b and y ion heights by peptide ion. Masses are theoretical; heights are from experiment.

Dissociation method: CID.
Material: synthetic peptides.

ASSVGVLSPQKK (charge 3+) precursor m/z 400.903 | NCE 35
138.108	1	y2^2
147.113	1	y1
159.076	13	b2
202.137	1	y3^2
246.108	1	b3
250.663	1	y4^2
275.208	1	y2
294.179	2	y5^2
345.177	2	b4
350.721	2	y6^2
400.255	1	y7^2
402.198	1	b5
403.266	1	y3
428.766	28	y8^2
478.300	10	y9^2
500.319	4	y4
501.267	3	b6
521.816	100	y10^2
527.798	3	b11^2
565.332	26	y11^2
587.351	2	y5
614.351	1	b7
700.435	1	y6
701.383	1	b8
799.504	1	y7
856.525	1	y8
926.494	1	b10

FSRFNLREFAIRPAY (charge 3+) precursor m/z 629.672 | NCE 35
182.081	11	y1
235.108	4	b2
253.118	7	y2
310.182	33	y5^2
350.171	15	y3
383.206	3	b6^2
391.209	12	b3
419.235	4	y7^2
461.256	36	b7^2
506.272	19	y4
525.778	31	b8^2
561.806	15	y9^2
599.312	21	b9^2
618.348	49	y10^2
619.356	37	y5
634.830	13	b10^2
652.320	17	b5
675.370	22	y11^2
690.393	53	y6
691.372	54	b11^2
748.904	100	y12^2
765.404	15	b6
769.423	34	b12^2
837.462	48	y7
853.468	47	b14^2
870.471	23	y14^2
921.505	2	b7
966.504	43	y8
1050.548	1	b8
1235.690	1	y10
1268.653	1	b10
1349.732	1	y11
1381.738	1	b11

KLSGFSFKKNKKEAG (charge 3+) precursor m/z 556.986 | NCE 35
202.611	1	y4^2
242.186	2	b2
276.119	1	y3
323.680	1	y6^2
329.218	1	b3
384.208	1	b7^2
386.240	1	b4
387.727	5	y7^2
404.214	3	y4
448.255	2	b8^2
451.775	2	y8^2
512.303	8	b9^2
525.309	10	y9^2
532.309	14	y5
568.825	1	y10^2
569.324	2	b10^2
620.340	1	b6
633.372	4	b11^2
642.359	2	y11^2
646.352	5	y6
670.870	7	y12^2
697.419	8	b12^2
714.386	82	y13^2
761.941	10	b13^2
767.409	3	b7
770.928	100	y14^2
774.447	6	y7
895.504	3	b8
902.542	1	y8
1023.599	1	b9
1049.610	1	y9
1136.642	1	y10
1137.641	1	b10
1265.736	1	b11
1283.711	1	y11

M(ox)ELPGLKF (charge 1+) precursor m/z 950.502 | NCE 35
277.085	1	b2
294.181	3	y2
390.169	7	b3
407.265	1	y3
464.287	2	y4
487.222	1	b4
544.244	3	b5
561.340	100	y5
657.328	25	b6
674.424	37	y6
785.423	5	b7
803.466	4	y7

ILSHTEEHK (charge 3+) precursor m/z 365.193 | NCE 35
147.113	2	y1
207.111	1	y3^2
226.137	1	b4^2
227.175	53	b2
271.632	1	y4^2
284.172	2	y2
314.207	1	b3
322.156	3	y5^2
341.182	1	b6^2
390.685	3	y6^2
405.703	2	b7^2
413.214	1	y3
434.201	100	y7^2
451.266	1	b4
474.233	6	b8^2
490.743	71	y8^2
542.257	1	y4
552.314	1	b5
643.305	1	y5
681.357	1	b6
780.363	1	y6
810.399	1	b7
867.396	1	y7

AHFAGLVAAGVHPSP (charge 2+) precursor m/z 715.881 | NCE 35
203.103	1	y2
209.103	18	b2
300.155	20	y3
356.172	49	b3
368.193	1	y8^2
384.214	12	b8^2
427.209	26	b4
437.214	29	y4
448.243	1	b10^2
474.269	1	y10^2
484.230	15	b5
502.780	1	y11^2
536.283	8	y5
538.298	1	y12^2
566.307	15	b12^2
593.304	71	y6
597.314	73	b6
611.833	4	y13^2
614.833	4	b13^2
658.349	91	b14^2
664.341	59	y7
680.362	17	y14^2
696.383	91	b7
735.378	90	y8
767.420	61	b8
834.447	80	y9
838.457	83	b9
895.478	18	b10
947.531	20	y10
994.547	71	b11
1004.552	74	y11
1075.589	69	y12
1131.606	60	b12
1222.658	100	y13
1228.659	1	b13
1315.691	1	b14

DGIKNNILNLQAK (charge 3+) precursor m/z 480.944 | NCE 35
147.113	1	y1
173.056	1	b2
173.608	1	y3^2
218.150	1	y2
230.150	1	y4^2
286.140	2	b3
287.171	3	y5^2
321.664	3	b6^2
343.713	16	y6^2
346.208	3	y3
378.206	75	b7^2
414.235	1	b4
457.277	1	y8^2
459.293	11	y4
491.769	5	b9^2
514.298	2	y9^2
528.278	1	b5
548.311	2	b10^2
573.336	52	y5
578.346	5	y10^2
612.341	3	b11^2
634.888	3	y11^2
642.321	40	b6
647.859	3	b12^2
663.399	1	y12^2
686.420	100	y6
755.405	24	b7
799.504	1	y7
868.489	1	b8
982.532	1	b9
1027.589	1	y9
1095.616	1	b10

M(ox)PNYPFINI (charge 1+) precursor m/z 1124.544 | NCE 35
359.138	4	b3
359.229	4	y3
506.297	1	y4
522.202	27	b4
603.350	100	y5
619.254	6	b5
766.323	80	b6
766.413	80	y6
879.407	58	b7
880.456	22	y7
977.509	5	y8
993.450	23	b8